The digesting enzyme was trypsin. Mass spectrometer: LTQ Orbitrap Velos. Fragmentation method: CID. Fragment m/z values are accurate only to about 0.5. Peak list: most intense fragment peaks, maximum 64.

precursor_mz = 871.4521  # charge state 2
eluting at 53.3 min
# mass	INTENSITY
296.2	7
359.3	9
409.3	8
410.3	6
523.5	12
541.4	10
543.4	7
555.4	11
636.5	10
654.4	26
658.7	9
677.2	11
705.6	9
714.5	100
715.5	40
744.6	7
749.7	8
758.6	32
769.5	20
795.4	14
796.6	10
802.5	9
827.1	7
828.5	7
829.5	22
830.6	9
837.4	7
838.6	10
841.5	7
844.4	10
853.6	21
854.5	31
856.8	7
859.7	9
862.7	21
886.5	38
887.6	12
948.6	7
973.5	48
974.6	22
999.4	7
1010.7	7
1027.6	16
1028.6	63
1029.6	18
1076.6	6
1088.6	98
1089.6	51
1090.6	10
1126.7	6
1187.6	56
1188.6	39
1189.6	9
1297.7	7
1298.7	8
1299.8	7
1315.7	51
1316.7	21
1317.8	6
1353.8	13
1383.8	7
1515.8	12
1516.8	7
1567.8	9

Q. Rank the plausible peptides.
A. {"LISIQVDSGDPEELAR": "high"}

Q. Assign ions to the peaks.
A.
  714.5 y6
  1088.6 y10
  1028.6 b10
  1187.6 y11
  1089.6 y10 M+1
  1315.7 y12
  973.5 y9
  715.5 y6 M+1
  1188.6 y11 M+1
  886.5 y8
  758.6 y14++
  654.4 b6
  974.6 y9 M+1
  829.5 y7
  862.7 prec-H2O++
  1316.7 y12 M+1
  769.5 b7
  1029.6 b10 M+1
  887.6 y8 M+1
  1515.8 y14
  555.4 b5
  636.5 b6-H2O
  838.6 b8-H2O
  1567.8 b15
  359.3 y3
  830.6 y7 M+1
  409.3 b4-H2O
  1298.7 y12-NH3
  1516.8 y14 M+1
  1297.7 y12-H2O
  1383.8 b13
  1010.7 b10-H2O
  828.5 a8
  1299.8 y12-NH3 M+1
  296.2 b3-H2O

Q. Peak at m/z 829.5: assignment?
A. m/z: 829.5 | Ion: y7 | Description: the last 7 residues (DPEELAR), charge 1+

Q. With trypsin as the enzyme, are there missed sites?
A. Zero.

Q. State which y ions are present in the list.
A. y3, y6, y7, y8, y9, y10, y11, y12 and y14.